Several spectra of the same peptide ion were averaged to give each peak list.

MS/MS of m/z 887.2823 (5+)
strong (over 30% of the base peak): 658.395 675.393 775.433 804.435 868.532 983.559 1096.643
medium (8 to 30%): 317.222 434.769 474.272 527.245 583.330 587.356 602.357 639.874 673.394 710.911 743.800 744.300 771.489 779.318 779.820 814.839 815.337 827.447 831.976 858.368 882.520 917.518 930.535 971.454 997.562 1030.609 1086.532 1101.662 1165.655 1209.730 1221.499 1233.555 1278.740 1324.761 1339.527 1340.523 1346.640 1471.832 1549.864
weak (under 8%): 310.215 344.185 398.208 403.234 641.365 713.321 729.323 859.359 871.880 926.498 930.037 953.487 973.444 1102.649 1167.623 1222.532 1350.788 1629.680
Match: AVLLDEKIDPALAAEILTLPSVN[Deamidated]EMAELFDIIDPIAIAEVR
Chance of being right: 99%
Modifications: deamidation on N23 | Elemental formula: C201H331N45O64S | Calculated monoisotopic mass: 4431.3750 Da | Matched intensity: 56% | Species: Escherichia coli
Assigned peaks: {"868.532": "y8", "983.559": "y9", "1096.643": "y10", "658.395": "y6", "775.433": "b15²⁺", "675.393": "b13²⁺", "710.911": "b14²⁺", "474.272": "y4", "434.769": "y8²⁺", "587.356": "y5", "1165.655": "b11", "997.562": "b9", "583.330": "b11²⁺", "639.874": "b12²⁺", "1278.740": "b12", "1324.761": "y12", "831.976": "b16²⁺", "1549.864": "b15", "1471.832": "y13", "930.535": "b18-NH3²⁺", "1209.730": "y11", "930.037": "b18-H2O²⁺", "403.234": "y3"}

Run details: The sample is from Escherichia coli. Peptide fragmentation: HCD.